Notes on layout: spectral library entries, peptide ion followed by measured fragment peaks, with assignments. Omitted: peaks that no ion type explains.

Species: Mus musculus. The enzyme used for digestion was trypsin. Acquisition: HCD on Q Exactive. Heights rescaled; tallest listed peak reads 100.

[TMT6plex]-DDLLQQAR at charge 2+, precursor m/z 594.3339
101.072 ... 20.3 "imm(Q)", 112.087 ... 11.9 "imm(R-NH3)", 158.093 ... 31.4 "y(1)-NH3"
175.119 ... 90.0 "y(1)", 229.119 ... 6.5 "int. DL", 229.130 ... 17.1 "y(2)-NH3"
230.171 ... 54.4 "tag ion", 246.157 ... 11.3 "y(2)", 257.124 ... 10.2 "int. QQ"
345.198 ... 39.8 "b(1)", 460.225 ... 100.0 "b(2)", 545.312 ... 7.8 "a(3)"
573.309 ... 84.5 "b(3)", 615.359 ... 8.1 "y(5)", 658.399 ... 12.6 "a(4)"
686.393 ... 51.1 "b(4)", 728.441 ... 43.9 "y(6)", 814.451 ... 27.3 "b(5)"
843.469 ... 28.7 "y(7)", 942.510 ... 10.3 "b(6)"
ID confidence: almost certain

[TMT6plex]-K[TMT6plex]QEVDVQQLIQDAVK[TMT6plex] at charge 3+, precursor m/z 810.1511
230.170 ... 100.0 "tag ion", 294.218 ... 5.6 "b(1)++", 376.276 ... 40.9 "y(1)"
422.768 ... 9.6 "b(3)++", 475.345 ... 15.6 "y(2)", 529.816 ... 65.1 "b(5)++"
546.382 ... 22.5 "y(3)", 579.351 ... 12.3 "b(6)++", 643.379 ... 25.3 "b(7)++"
661.409 ... 12.4 "y(4)", 707.408 ... 34.0 "b(8)++", 763.950 ... 6.1 "b(9)++"
772.442 ... 7.5 "y(5)-NH3", 789.469 ... 11.0 "y(5)", 1058.623 ... 7.4 "b(5)"
ID confidence: almost certain

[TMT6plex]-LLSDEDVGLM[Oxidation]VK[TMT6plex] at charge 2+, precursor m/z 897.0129
230.170 ... 100.0 "tag ion", 315.260 ... 22.7 "a(1)", 343.254 ... 41.9 "b(1)"
376.276 ... 40.9 "y(1)", 428.343 ... 4.2 "a(2)", 456.339 ... 19.1 "b(2)"
475.345 ... 13.4 "y(2)", 543.372 ... 5.9 "b(3)", 558.382 ... 17.7 "y(3)-CH4SO"
658.398 ... 24.9 "b(4)", 671.468 ... 3.2 "y(4)-CH4SO", 728.486 ... 11.1 "y(5)-CH4SO"
787.445 ... 5.0 "b(5)", 827.556 ... 13.2 "y(6)-CH4SO", 865.012 ... 24.0 "parent-CH4SO++"
865.514 ... 38.2 "parent-CH4SO++ 13C", 902.468 ... 29.9 "b(6)", 942.586 ... 3.3 "y(7)-CH4SO"
973.540 ... 3.1 "a(7)", 1001.539 ... 5.2 "b(7)", 1058.558 ... 8.1 "b(8)"
1071.631 ... 5.1 "y(8)-CH4SO", 1171.642 ... 4.3 "b(9)", 1386.768 ... 3.3 "y(11)-CH4SO"
ID confidence: almost certain

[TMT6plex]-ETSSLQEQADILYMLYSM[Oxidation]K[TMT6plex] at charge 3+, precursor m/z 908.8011
136.076 ... 38.6 "imm(Y)", 230.170 ... 91.0 "tag ion", 315.130 ... 26.0 "int. QAD"
376.276 ... 86.9 "y(1)", 459.313 ... 46.9 "y(2)-CH4SO", 523.311 ... 25.5 "y(2)"
546.345 ... 81.7 "y(3)-CH4SO", 547.293 ... 17.2 "b(3)", 610.343 ... 45.0 "y(3)"
616.314 ... 40.4 "b(4)-H2O", 634.325 ... 67.1 "b(4)", 709.408 ... 59.6 "y(4)-CH4SO"
729.399 ... 17.2 "b(5)-H2O", 747.408 ... 74.2 "b(5)", 773.407 ... 22.6 "y(4)"
822.492 ... 20.0 "y(5)-CH4SO", 875.467 ... 100.0 "b(6)", 1004.510 ... 35.6 "b(7)"
1318.630 ... 18.0 "b(10)"
ID confidence: almost certain

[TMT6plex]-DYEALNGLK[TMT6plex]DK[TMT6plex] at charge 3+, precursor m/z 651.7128
136.076 ... 6.3 "imm(Y)", 230.170 ... 100.0 "tag ion", 345.197 ... 38.2 "b(1)"
376.276 ... 73.2 "y(1)", 480.266 ... 7.4 "a(2)", 491.302 ... 12.7 "y(2)"
508.260 ... 9.8 "b(2)", 509.836 ... 7.0 "y(5)++", 566.858 ... 7.0 "y(6)++"
609.308 ... 8.0 "a(3)", 637.303 ... 28.7 "b(3)", 646.038 ... 8.8 "parent-NH3+++"
658.919 ... 6.3 "y(8)++", 708.340 ... 25.5 "b(4)", 789.433 ... 12.4 "b(10)++"
789.933 ... 15.0 "b(10)++ 13C", 804.973 ... 7.3 "y(10)++", 821.422 ... 9.7 "b(5)"
935.468 ... 7.3 "b(6)", 992.486 ... 6.6 "b(7)"
ID confidence: almost certain

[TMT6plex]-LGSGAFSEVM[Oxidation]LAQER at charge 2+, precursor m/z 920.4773
120.081 ... 8.3 "imm(F)", 158.092 ... 7.2 "y(1)-NH3", 175.119 ... 27.8 "y(1)"
230.170 ... 100.0 "tag ion", 287.135 ... 4.8 "y(2)-NH3", 315.260 ... 22.7 "a(1)"
343.254 ... 20.7 "b(1)", 400.276 ... 13.0 "b(2)", 432.220 ... 2.9 "y(3)"
487.307 ... 3.1 "b(3)", 503.259 ... 5.4 "y(4)", 544.330 ... 10.0 "b(4)"
587.372 ... 6.8 "a(5)", 615.366 ... 15.2 "b(5)", 734.441 ... 5.8 "a(6)"
762.435 ... 11.6 "b(6)", 798.446 ... 6.4 "y(7)-CH4SO", 849.464 ... 4.9 "b(7)"
888.478 ... 41.1 "parent-CH4SO++", 888.979 ... 73.4 "parent-CH4SO++ 13C", 978.510 ... 15.4 "b(8)"
1049.583 ... 5.3 "a(9)", 1077.573 ... 6.1 "b(9)", 1433.705 ... 9.1 "y(14)-CH4SO"
1434.699 ... 12.2 "y(14)-CH4SO 13C"
ID confidence: almost certain